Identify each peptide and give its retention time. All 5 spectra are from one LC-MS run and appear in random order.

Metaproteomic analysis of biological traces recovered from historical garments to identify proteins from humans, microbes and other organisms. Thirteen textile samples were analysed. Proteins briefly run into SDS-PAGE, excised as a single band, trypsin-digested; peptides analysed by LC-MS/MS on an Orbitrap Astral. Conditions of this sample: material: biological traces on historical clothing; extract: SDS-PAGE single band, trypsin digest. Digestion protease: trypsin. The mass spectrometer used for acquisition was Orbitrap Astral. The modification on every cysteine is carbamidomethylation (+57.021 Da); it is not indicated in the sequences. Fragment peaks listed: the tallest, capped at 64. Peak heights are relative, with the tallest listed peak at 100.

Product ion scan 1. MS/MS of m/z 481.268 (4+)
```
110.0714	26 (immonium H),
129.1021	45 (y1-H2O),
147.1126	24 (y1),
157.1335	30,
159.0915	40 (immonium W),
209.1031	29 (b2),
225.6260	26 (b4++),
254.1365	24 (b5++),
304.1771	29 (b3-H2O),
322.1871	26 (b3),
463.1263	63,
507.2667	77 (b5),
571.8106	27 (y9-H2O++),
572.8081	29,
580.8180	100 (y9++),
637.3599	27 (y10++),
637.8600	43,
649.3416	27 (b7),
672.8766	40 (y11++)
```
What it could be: {"HALQGAALWDEVKDKLK": "99%"}
Elution time: 26.5 minutes

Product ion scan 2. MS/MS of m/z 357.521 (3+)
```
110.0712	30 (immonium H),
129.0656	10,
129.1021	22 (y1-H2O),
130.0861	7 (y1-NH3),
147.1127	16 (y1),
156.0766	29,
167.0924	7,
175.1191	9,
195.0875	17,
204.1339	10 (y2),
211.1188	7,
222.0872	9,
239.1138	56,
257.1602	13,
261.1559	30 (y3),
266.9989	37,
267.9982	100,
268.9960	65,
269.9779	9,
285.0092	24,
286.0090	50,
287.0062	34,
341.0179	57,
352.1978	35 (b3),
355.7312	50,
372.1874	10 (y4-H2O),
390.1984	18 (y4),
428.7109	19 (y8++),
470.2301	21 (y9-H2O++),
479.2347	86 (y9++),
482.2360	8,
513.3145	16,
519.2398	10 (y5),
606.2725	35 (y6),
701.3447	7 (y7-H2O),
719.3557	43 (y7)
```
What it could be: {"ITHISEEGGK": "99%"}
Elution time: 9.8 minutes

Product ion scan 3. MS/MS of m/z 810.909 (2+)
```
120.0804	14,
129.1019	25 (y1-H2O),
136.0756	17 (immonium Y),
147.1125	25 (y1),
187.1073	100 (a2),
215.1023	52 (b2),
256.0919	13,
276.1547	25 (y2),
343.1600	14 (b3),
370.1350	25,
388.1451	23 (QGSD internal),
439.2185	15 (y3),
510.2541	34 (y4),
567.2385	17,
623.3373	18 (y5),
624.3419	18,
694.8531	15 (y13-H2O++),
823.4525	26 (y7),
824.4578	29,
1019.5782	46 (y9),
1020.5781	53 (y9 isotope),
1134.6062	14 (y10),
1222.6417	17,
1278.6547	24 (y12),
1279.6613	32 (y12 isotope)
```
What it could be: {"DVQGSDPVSLIAYEK": "99%"}
Elution time: 26.5 minutes

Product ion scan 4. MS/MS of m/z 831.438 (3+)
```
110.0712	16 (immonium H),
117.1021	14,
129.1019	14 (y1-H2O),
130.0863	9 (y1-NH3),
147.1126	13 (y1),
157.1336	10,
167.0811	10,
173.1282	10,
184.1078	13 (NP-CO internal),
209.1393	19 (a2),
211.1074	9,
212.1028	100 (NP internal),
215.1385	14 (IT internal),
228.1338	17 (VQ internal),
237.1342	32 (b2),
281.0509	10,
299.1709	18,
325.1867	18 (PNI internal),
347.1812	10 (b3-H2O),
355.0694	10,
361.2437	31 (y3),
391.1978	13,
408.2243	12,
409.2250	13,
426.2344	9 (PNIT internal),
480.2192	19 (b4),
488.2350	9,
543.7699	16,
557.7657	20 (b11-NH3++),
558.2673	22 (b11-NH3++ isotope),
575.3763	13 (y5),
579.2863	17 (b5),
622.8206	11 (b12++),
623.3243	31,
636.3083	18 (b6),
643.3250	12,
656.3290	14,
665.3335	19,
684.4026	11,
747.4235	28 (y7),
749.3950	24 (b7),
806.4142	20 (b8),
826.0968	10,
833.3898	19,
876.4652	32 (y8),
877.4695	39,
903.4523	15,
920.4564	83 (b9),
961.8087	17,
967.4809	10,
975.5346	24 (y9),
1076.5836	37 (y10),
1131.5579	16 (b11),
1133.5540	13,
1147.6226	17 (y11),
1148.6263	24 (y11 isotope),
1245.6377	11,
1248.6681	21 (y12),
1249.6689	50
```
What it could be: {"HVQDVGLGNPNITATVEGDTITLK": "99%"}
Elution time: 27.4 minutes

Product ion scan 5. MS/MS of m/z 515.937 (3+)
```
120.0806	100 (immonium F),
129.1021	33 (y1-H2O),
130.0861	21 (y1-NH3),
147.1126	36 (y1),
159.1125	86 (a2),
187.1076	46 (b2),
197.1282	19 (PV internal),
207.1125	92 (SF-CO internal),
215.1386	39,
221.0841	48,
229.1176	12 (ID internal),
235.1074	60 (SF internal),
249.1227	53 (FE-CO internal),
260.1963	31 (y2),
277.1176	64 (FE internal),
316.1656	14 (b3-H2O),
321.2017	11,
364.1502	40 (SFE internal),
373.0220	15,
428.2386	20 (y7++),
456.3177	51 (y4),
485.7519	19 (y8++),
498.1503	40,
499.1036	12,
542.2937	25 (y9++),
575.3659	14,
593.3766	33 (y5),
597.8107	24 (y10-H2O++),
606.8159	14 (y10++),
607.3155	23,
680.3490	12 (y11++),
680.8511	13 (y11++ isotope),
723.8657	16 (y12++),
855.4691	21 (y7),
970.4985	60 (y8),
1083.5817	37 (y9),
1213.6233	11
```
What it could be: {"VSFEIDFDHPVLK": "99%"}
Elution time: 29.1 minutes